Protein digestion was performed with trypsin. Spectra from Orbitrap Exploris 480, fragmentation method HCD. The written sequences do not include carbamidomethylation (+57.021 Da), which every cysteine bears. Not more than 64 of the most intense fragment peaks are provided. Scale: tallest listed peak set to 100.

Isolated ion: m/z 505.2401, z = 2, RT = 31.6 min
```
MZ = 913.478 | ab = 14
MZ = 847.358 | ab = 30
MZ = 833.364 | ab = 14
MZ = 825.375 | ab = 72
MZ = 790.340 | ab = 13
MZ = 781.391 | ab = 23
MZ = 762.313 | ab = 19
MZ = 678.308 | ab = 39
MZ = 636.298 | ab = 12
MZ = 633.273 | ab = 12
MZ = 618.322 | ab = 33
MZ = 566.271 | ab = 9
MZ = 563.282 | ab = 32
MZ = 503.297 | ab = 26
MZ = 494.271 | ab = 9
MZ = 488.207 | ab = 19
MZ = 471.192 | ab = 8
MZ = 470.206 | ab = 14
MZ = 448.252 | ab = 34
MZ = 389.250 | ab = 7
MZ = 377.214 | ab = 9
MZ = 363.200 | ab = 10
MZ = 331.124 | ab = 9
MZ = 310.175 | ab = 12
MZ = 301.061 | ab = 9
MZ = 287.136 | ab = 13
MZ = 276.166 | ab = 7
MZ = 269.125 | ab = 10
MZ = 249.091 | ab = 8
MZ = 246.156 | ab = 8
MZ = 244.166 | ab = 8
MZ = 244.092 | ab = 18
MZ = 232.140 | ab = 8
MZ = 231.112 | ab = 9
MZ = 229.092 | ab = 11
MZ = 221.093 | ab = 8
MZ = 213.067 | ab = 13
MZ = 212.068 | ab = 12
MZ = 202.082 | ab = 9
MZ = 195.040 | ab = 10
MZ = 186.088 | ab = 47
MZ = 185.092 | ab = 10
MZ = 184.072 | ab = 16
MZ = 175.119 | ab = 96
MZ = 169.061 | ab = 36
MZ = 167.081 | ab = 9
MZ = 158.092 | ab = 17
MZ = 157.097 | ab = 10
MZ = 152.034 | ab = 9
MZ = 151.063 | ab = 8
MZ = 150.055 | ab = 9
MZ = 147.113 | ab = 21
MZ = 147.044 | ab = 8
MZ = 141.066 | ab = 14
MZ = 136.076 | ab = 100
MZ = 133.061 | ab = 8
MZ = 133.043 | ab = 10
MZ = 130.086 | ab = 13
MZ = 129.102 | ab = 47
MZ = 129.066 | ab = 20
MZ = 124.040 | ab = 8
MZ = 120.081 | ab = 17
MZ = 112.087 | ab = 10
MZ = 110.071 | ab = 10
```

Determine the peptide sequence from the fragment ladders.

The neutral mass calculated from the precursor m/z 505.2401 and charge 2+ is 1008.466 Da.

y-ion series, C-terminus onward, starting at 19.018 (water plus a proton):
y1 175.119: +156.101 = R
y3 389.250: +214.131 = a gap, perhaps L/I + T
y4 503.297: +114.047 = N
y5 618.322: +115.025 = D
y6 781.391: +163.069 = Y
Mass difference, last y ion to MH+: 228.08 = a gap, perhaps M + P, or N + N

The steps fix (228.08 Da)YDN(214.131 Da)R, where a mass stands for residues that they leave open.

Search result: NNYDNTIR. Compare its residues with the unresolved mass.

Gap 228.08 -> NN (228.086)
Gap 214.131 -> TI (214.132)
The whole peptide comes to 1008.462 Da, against 1008.466 measured.

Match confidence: very high
Peak assignments: imm Y 136.076, y1 175.119, y5 618.322, y4 503.297, y6 781.391, y1-17 158.092, b2-17 212.068, b2 229.092, imm R-17 112.087, int DNT 331.124, y3 389.250